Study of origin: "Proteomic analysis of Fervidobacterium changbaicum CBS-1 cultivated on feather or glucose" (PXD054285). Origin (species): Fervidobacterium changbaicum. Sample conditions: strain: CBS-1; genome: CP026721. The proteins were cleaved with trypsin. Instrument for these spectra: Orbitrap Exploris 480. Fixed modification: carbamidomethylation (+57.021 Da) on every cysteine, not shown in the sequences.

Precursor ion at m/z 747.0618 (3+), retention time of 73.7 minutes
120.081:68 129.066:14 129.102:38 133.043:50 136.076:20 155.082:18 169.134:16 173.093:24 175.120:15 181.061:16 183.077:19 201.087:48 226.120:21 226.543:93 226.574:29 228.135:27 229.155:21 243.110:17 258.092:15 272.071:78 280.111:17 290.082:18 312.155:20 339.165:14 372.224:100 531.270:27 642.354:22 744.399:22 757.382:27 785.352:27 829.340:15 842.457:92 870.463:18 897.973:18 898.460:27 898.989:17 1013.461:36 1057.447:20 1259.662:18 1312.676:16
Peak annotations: y3 372.224, y6 642.354, y7 757.382, y8 870.463, y12 1259.662, y14++ 744.399, y16++ 842.457, b2 201.087, y1-H2O 129.102, y17-NH3++ 897.973, b2-H2O 183.077, a2 173.093, internal LGG 228.135, internal PVD 312.155, immonium F 120.081
Peptide call: EALNQPVDLGGFKLN[Deamidated]GNVPQK, good, 90%
Calculated mass: 2238.1644 Da; Error: -0.4 ppm; Explained intensity: 46%; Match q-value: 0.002; Protein's organism: Fervidobacterium changbaicum